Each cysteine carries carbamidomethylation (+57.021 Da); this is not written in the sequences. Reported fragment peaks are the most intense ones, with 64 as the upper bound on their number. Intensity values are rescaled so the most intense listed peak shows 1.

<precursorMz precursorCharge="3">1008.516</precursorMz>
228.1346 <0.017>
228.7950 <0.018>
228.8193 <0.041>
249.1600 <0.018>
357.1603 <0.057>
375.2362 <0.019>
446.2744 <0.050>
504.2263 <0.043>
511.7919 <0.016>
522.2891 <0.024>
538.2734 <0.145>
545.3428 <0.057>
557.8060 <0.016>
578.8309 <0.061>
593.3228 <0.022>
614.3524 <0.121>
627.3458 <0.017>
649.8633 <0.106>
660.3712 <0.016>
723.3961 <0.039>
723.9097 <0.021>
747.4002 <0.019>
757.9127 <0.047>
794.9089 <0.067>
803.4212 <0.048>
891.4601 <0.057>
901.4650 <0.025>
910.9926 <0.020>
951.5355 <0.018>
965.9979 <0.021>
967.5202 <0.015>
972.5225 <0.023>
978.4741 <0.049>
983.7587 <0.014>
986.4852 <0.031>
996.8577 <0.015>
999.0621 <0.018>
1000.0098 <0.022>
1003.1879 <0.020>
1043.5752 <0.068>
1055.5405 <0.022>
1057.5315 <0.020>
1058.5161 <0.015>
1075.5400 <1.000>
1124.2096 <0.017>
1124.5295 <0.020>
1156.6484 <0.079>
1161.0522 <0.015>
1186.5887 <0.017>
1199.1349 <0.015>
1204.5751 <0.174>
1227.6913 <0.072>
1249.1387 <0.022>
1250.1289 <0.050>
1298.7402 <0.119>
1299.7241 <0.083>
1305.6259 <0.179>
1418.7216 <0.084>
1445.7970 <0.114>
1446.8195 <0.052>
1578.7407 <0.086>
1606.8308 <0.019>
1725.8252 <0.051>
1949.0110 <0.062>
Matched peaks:
y3+ +SIR: 375.24
y4+ +A: 446.27
y5+ +V: 545.34
y6+ +D: 660.37
y7+ +S: 747.40
y9+ +SG: 891.46
y10+ +S: 978.47
y11+ +P: 1075.54
y11++: 538.27
y12+ +E: 1204.58
y13+ +T: 1305.63
y14+ +L: 1418.72
y15+ +C: 1578.74
y16+ +F: 1725.83
b9+: 972.52
b10+ +A: 1043.58
b10++: 522.29
b11+ +L: 1156.65
b11++: 578.83
b12+ +A: 1227.69
b12++: 614.35
b13+ +A: 1298.74
b13++: 649.86
b14+ +F: 1445.80
b14++: 723.40
b15++ +C: 803.42
b18+ +LTE: 1949.01
y11-H2O+: 1057.53
y11-NH3+: 1058.52
y12-H2O+: 1186.59
b15-NH3++: 794.91
b17-H2O++: 901.47
b18-H2O++: 966.00
a2+: 249.16
Candidate peptides:
  YLPRVASGQALAAFCLTEPSSGSDVASIR (prob. 0.99)
Theoretical neutral mass: 3022.5182 Da
Share of listed intensity explained: 79%
Cleavages seen: 17 of 28
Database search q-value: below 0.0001
Protein: Very long-chain specific acyl-CoA dehydrogenase, mitochondrial (Acadvl, P50544)
Location: 202-230
Taxon: Mus musculus

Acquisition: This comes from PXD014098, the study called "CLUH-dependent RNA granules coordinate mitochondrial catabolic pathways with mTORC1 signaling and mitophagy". Organism of origin: Mus musculus. The sample: material: primary hepatocytes; genotype: liver-specific Cluh knockout. Digested with trypsin. Fragment spectra were generated by HCD and measured on Q Exactive.